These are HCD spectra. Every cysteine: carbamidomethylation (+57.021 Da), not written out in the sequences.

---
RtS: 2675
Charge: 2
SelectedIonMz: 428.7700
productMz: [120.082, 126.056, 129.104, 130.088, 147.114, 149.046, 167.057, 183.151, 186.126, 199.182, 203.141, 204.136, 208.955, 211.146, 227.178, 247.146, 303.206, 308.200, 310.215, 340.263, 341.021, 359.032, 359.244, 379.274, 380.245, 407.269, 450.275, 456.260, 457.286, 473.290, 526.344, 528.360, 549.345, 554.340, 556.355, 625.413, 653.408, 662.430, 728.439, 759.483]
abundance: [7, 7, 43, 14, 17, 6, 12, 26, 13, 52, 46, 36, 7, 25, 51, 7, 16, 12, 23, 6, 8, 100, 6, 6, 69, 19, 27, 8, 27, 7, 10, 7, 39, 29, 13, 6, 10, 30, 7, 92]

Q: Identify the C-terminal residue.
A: Lysine, K.

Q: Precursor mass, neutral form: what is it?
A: 855.525 Da = 2 × (m/z − 1.00728).

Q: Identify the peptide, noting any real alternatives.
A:
1) PPLVFVGK, probability 99%

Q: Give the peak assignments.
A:
- y7, 759.48
- y7++, 380.25
- y1-H2O, 129.10
- y5, 549.35
- y2, 204.14
- y6, 662.43
- b5, 554.34
- y4, 450.28
- int PLVF, 457.29
- int PL-CO, 183.15
- int PL, 211.15
- int PLV, 310.22
- b4, 407.27
- y1, 147.11
- y3, 303.21
- y1-NH3, 130.09
- y2-H2O, 186.13
- int PLVFV, 556.36
- b3, 308.20
- b6, 653.41
- a5, 526.34
- imm. F, 120.08
- int VF, 247.15
- a6, 625.41
- a4, 379.27